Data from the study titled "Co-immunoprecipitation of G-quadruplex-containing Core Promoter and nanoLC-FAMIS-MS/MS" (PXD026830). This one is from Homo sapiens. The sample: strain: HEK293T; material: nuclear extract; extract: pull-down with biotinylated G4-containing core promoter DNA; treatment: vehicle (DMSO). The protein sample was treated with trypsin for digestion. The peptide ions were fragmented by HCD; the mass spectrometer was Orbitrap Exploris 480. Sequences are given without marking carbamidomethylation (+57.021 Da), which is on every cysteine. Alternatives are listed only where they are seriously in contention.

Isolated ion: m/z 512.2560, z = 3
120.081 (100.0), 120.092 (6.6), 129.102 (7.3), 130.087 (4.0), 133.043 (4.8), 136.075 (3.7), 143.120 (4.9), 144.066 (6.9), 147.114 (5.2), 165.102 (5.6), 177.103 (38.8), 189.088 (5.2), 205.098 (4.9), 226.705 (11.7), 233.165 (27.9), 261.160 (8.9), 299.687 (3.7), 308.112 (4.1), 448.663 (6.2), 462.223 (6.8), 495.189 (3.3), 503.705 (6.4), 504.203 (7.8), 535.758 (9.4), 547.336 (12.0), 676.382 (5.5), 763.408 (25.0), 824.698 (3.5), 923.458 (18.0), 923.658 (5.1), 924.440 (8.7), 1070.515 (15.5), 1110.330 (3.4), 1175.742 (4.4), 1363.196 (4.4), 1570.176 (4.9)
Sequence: GFFLFCSEFRPK
P(correct): 99%
Modifications: only the fixed ones; Chemical formula: C74H103N17O17S; Theoretical neutral mass: 1533.7439 Da; Precursor error: +1.5 ppm; Bond coverage: 7 of 11; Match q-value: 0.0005; Protein: High mobility group protein B3 (HMGB3, O15347); Position in protein: 99-110; Protein's organism: Homo sapiens; Neutral mass: 1533.746 Da
Fragment matches:
  147.114 y1
  547.336 y4
  676.382 y5
  763.408 y6
  923.458 y7
  462.223 y7^2
  1070.515 y8
  535.758 y8^2
  205.098 b2
  129.102 y1-H2O
  130.087 y1-NH3
  177.103 a2
  233.165 internal FL-CO
  261.160 internal FL
  120.081 imm F
  133.043 imm C(cam)